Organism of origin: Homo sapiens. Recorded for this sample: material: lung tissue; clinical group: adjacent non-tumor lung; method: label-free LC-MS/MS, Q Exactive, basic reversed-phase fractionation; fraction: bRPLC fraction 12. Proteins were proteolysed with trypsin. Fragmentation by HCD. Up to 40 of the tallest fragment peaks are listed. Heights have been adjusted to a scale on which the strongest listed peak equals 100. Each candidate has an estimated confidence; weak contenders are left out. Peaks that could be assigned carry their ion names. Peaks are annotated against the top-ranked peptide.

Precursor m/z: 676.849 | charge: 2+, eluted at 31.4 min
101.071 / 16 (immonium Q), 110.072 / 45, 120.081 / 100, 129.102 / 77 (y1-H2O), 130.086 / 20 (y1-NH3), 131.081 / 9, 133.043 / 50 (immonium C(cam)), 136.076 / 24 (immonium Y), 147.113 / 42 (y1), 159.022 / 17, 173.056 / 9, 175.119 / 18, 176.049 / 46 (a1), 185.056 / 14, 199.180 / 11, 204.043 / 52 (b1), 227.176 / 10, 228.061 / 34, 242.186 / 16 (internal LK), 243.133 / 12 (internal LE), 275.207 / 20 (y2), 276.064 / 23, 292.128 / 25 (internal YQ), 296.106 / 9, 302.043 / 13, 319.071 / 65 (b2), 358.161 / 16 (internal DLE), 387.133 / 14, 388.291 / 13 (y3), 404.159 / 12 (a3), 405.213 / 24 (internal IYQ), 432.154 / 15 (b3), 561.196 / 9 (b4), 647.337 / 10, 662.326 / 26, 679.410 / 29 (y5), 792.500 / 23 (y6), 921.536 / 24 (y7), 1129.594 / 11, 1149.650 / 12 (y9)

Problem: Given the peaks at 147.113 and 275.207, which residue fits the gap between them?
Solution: The difference is 128.094, which corresponds to lysine (K), residue mass 128.095.

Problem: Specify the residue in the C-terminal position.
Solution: Lysine (K)

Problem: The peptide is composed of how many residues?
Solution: The peptide has 10 residues.

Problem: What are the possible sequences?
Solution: (+43.01)-C(+57.02)DLEIYQLKK (near certain)

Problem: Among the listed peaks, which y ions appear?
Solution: y1, y2, y3, y5, y6, y7 and y9.

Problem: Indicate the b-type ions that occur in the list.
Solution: b1, b2, b3 and b4.

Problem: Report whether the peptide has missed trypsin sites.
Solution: 1 left uncut: after K9.

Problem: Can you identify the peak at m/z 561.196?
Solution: m/z 561.196 corresponds to b4, i.e. the first 4 residues (CDLE), charge 1+.